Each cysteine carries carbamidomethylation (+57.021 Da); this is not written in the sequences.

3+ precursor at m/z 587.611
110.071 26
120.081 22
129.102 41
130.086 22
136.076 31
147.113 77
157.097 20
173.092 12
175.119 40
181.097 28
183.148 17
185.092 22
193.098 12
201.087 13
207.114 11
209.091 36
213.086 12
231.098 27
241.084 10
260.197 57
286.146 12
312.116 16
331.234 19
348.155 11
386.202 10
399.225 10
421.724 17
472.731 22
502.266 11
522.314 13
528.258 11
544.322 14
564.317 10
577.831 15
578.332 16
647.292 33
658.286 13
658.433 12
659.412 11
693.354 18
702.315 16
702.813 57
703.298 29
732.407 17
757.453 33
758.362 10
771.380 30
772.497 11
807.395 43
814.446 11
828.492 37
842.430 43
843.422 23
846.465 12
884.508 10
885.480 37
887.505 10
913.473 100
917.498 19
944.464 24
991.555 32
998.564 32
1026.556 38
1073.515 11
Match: EPIQGYEHNEEFLR
Reliability: 0.99
PTMs: none | Elemental formula: C78H113N21O26 | Calculated monoisotopic mass: 1759.8166 Da | Matched intensity: 26% | Cleavages seen: 7 of 13 | Taxon: Bos taurus | Measured neutral mass: 1759.811 Da | Residues the ladder does not order: E1-Q4, G5-Y6, E11-L13
Annotated peaks:
110.071 26 H immonium
120.081 22 F immonium
129.102 41 ?
130.086 22 ?
136.076 31 Y immonium
147.113 77 ?
157.097 20 ?
173.092 12 ?
175.119 40 y1
181.097 28 ?
183.148 17 ?
185.092 22 ?
193.098 12 ?
201.087 13 ?
207.114 11 ?
209.091 36 b2-H2O
213.086 12 ?
231.098 27 ?
241.084 10 ?
260.197 57 ?
286.146 12 ?
312.116 16 ?
331.234 19 ?
348.155 11 ?
386.202 10 ?
399.225 10 ?
421.724 17 ?
472.731 22 y7++
502.266 11 ?
522.314 13 ?
528.258 11 y8-H2O++
544.322 14 ?
564.317 10 y4
577.831 15 ?
578.332 16 ?
647.292 33 y10++
658.286 13 ?
658.433 12 ?
659.412 11 ?
693.354 18 y5
702.315 16 y11-H2O++
702.813 57 y11-NH3++
703.298 29 ?
732.407 17 ?
757.453 33 ?
758.362 10 ?
771.380 30 ?
772.497 11 ?
807.395 43 y6
814.446 11 ?
828.492 37 ?
842.430 43 ?
843.422 23 ?
846.465 12 ?
884.508 10 ?
885.480 37 ?
887.505 10 ?
913.473 100 ?
917.498 19 ?
944.464 24 y7
991.555 32 ?
998.564 32 ?
1026.556 38 ?
1073.515 11 y8

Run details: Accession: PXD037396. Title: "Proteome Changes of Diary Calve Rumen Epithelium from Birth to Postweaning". Origin (species): Bos taurus. Sample details: strain: Holstein; material: rumen epithelium. Peptides were produced with trypsin as the protease. Spectra were acquired by HCD fragmentation; the instrument was Q Exactive HF.